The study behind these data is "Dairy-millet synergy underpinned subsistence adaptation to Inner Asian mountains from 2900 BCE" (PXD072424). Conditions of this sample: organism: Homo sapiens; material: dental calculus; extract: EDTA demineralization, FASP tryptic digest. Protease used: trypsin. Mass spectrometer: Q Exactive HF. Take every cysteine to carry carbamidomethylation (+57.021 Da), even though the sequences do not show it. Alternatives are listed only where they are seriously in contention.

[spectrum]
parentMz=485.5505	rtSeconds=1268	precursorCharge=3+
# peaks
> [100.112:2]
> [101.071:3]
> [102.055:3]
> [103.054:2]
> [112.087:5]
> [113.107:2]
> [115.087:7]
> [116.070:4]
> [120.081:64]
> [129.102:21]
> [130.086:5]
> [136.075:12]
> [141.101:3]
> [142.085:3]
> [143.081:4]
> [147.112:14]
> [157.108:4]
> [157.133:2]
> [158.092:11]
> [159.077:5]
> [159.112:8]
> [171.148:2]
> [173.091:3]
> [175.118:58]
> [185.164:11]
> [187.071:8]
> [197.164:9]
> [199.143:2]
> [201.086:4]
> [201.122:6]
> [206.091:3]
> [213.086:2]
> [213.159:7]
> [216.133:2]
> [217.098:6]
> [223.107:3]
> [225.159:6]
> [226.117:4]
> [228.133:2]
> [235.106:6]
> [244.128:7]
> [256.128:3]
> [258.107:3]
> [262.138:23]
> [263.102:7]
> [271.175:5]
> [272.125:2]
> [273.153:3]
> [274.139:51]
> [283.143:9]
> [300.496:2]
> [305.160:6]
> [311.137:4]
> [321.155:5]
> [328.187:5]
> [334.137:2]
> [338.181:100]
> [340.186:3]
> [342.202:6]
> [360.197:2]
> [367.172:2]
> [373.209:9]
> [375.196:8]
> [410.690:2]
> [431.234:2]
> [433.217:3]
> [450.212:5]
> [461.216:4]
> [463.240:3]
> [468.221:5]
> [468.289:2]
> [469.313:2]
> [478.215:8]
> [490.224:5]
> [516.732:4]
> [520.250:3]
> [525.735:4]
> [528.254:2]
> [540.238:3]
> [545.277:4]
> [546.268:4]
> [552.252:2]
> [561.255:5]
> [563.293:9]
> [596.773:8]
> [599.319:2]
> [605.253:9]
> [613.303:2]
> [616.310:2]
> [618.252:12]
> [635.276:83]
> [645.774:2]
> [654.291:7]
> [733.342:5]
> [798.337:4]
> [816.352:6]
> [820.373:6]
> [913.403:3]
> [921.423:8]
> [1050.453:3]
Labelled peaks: 102.055 imm E; 112.087 imm R-17; 120.081 imm F; 157.108 y1-18; 158.092 y1-17; 175.118 y1; 235.106 a2; 258.107 internal N(deam)AA; 263.102 b2; 272.125 internal AAE; 334.137 b3; 367.172 y6^2; 375.196 y3; 410.690 y7^2; 461.216 y8^2; 490.224 y4; 516.732 y9-18^2; 525.735 y9^2; 552.252 y10-18^2; 561.255 y10^2; 596.773 y11^2; 605.253 y5; 635.276 b6; 645.774 y12-17^2; 654.291 y12^2; 733.342 y6; 820.373 y7; 921.423 y8; 1050.453 y9
Peptide candidates:
- FN(deam)AAETSKDDAER, probability 0.99
Modified residues: deamidation on N2; Chemical formula: C59H91N17O26; Matched intensity: 40%; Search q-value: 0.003; Measured neutral mass: 1453.630 Da; Residues whose order the peaks leave open: A11-E12